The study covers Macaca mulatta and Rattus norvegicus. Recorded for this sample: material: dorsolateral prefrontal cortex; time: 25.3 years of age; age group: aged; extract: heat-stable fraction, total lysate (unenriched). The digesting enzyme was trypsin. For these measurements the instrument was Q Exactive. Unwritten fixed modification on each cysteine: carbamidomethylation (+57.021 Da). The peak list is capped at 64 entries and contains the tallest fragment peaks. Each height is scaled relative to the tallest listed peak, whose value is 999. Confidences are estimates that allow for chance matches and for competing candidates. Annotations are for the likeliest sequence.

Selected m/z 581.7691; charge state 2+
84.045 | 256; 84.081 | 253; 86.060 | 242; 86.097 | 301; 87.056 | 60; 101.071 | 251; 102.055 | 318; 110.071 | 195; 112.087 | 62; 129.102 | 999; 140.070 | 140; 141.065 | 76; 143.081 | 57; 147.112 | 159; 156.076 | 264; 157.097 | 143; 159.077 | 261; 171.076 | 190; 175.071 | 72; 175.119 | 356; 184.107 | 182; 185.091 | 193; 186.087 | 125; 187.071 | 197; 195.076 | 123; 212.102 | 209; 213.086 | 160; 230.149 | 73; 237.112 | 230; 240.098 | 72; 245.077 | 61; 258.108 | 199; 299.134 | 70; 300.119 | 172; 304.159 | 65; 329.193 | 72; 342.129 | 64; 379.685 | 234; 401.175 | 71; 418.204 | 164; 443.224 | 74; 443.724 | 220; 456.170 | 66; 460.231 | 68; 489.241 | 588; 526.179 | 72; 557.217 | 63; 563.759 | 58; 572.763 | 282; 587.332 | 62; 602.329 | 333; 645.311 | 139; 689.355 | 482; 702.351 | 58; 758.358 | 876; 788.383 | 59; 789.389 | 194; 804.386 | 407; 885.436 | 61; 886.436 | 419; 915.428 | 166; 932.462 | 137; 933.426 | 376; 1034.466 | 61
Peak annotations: y1 = 175.12, y2 = 304.16, y3 = 418.20, y4 = 489.24, y5 = 602.33, y6 = 689.36, y7 = 804.39, y8 = 933.43, y9 = 1034.47, y3-17 = 401.18, b2-18 = 212.10, b2-17 = 213.09, b3-17 = 342.13, b4-18 = 456.17, a1 = 101.07, prec-18(2+) = 572.76, immonium E-18 = 84.05, immonium L/I = 86.10, immonium N = 87.06, immonium E = 102.06, immonium R-17 = 112.09
Proposed sequence: QTEDSLANER
How sure: 0.99
Molecular formula: C45H75N15O21